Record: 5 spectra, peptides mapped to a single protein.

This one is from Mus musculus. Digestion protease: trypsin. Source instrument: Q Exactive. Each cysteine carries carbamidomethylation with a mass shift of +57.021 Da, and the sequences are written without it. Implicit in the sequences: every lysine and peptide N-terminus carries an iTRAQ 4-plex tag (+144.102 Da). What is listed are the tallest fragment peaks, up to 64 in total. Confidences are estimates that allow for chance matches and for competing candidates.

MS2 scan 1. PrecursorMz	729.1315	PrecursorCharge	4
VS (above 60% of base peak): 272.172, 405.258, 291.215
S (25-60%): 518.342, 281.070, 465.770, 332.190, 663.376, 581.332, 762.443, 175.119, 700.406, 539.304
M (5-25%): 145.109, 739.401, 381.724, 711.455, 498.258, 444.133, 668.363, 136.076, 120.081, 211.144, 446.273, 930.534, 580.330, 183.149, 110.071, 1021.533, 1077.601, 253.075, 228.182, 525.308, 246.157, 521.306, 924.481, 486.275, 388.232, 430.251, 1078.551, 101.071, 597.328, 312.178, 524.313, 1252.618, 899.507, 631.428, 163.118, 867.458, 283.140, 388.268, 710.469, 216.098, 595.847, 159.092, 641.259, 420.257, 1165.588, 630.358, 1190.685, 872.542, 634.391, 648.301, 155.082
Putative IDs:
1. MKDVPAFLQQSQSSGPGQAAVWHR	99%
Peak labels: 101.071: immonium Q, 110.071: immonium H, 120.081: immonium F, 145.109: tag ion, 159.092: immonium W, 175.119: y1, 283.140: PGQ internal, 312.178: y2, 332.190: b3^2, 381.724: b4^2, 430.251: b5^2, 465.770: b6^2, 498.258: y3, 539.304: b7^2, 595.847: b8^2, 597.328: y4, 663.376: b3, 668.363: y5, 739.401: y6, 762.443: b4, 867.458: y7, 924.481: y8, 930.534: b6, 1021.533: y9, 1077.601: b7, 1078.551: y10, 1165.588: y11, 1190.685: b8, 1252.618: y12

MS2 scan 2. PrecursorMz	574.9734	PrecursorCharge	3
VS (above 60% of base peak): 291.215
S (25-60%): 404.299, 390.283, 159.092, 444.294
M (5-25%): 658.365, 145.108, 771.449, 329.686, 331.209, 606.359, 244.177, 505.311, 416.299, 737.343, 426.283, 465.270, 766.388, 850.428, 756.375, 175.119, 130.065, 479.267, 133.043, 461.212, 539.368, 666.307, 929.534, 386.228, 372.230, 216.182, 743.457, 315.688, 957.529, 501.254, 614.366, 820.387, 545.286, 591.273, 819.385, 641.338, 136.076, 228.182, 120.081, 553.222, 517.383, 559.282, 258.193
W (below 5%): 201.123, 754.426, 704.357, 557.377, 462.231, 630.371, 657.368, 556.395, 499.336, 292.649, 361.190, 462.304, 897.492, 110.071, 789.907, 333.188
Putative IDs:
1. DRLELWCTDVK	99%
Peak labels: 133.043: immonium C(cam), 145.108: tag ion, 159.092: immonium W, 291.215: y1, 329.686: b4^2, 386.228: b5^2, 390.283: y2, 479.267: b6^2, 505.311: y3, 559.282: b7^2, 606.359: y4, 630.371: a4, 641.338: b4-17, 658.365: b4, 743.457: a5, 754.426: b5-17, 766.388: y5, 771.449: b5, 929.534: a6, 957.529: b6

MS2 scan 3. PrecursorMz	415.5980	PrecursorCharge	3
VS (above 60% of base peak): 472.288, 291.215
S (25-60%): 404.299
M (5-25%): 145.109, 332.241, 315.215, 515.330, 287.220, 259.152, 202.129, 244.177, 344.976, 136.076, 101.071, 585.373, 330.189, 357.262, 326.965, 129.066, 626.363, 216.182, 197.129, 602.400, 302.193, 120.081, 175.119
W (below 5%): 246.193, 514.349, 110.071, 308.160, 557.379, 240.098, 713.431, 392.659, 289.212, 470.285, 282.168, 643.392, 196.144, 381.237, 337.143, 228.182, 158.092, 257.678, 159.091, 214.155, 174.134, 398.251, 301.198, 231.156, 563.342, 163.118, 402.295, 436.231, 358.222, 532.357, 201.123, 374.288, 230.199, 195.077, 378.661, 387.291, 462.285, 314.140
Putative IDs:
1. VLDLQQIK	99%
Peak labels: 101.071: immonium Q, 145.109: tag ion, 216.182: a1, 244.177: b1, 291.215: y1, 357.262: b2, 404.299: y2, 472.288: b3, 514.349: y3-18, 515.330: y3-17, 532.357: y3, 557.379: a4, 585.373: b4, 643.392: y4-17, 713.431: b5

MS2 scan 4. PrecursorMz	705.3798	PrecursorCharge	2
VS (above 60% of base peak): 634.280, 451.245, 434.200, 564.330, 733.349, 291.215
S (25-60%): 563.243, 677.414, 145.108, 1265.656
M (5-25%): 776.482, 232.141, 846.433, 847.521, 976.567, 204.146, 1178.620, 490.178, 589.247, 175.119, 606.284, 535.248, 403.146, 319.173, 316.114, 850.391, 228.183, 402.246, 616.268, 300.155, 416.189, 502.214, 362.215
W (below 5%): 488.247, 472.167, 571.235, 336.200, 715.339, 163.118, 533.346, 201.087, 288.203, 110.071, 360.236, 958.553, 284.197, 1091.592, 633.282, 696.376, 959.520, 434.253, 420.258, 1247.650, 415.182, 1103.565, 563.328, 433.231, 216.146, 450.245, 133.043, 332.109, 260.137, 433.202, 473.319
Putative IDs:
1. SSDEAVILCK	99%
Peak labels: 133.043: immonium C(cam), 145.108: tag ion, 201.087: EA internal, 204.146: a1, 232.141: b1, 284.197: AVI internal, 291.215: y1, 300.155: EAV internal, 316.114: DEA internal, 319.173: b2, 332.109: SDE internal, 403.146: SDEA internal, 415.182: DEAV internal, 416.189: b3-18, 434.200: b3, 451.245: y2, 535.248: a4, 563.243: b4, 564.330: y3, 606.284: a5, 616.268: b5-18, 634.280: b5, 677.414: y4, 696.376: precursor-18^2, 715.339: b6-18, 733.349: b6, 776.482: y5, 846.433: b7, 847.521: y6, 958.553: y7-18, 959.520: b8, 976.567: y7, 1091.592: y8, 1178.620: y9

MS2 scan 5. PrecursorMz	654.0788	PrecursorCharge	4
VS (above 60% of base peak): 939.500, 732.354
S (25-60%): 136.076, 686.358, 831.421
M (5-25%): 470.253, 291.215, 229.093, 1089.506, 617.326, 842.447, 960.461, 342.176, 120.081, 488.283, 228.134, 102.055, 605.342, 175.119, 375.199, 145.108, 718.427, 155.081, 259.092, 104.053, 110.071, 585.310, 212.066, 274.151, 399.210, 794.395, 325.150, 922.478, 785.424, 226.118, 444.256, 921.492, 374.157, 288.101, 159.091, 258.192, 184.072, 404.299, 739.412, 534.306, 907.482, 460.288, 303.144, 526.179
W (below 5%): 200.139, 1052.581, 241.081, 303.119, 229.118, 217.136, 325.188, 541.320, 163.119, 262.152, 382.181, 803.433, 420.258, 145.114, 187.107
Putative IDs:
1. ETIEDVEEMLNNLPGVTSVHSR	99%
Peak labels: 102.055: immonium E, 104.053: immonium M, 110.071: immonium H, 145.108: tag ion, 155.081: PG internal, 175.119: y1, 187.107: SV internal, 200.139: LN-28 internal, 228.134: LN internal, 229.093: NN internal, 229.118: VE internal, 241.081: EE-18 internal, 259.092: EE internal, 262.152: y2, 274.151: b1, 325.188: NLP internal, 342.176: LNN internal, 375.199: b2, 382.181: y3-17, 399.210: y3, 460.288: a3, 470.253: y9^2, 488.283: b3, 585.310: y5, 617.326: b4, 686.358: y6, 732.354: b5, 785.424: y7, 831.421: b6, 842.447: y8, 921.492: y9-18, 922.478: y9-17, 939.500: y9, 960.461: b7, 1052.581: y10, 1089.506: b8

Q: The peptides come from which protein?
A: 26S proteasome non-ATPase regulatory subunit 13 (Psmd13, Q9WVJ2).

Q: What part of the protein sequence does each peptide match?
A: MKDVPAFLQQSQSSGPGQAAVWHR (1-24), SSDEAVILCK (106-115), ETIEDVEEMLNNLPGVTSVHSR (133-154), VLDLQQIK (340-347), DRLELWCTDVK (351-361).

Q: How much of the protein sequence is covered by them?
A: Of 376 residues, they cover 75 (20%).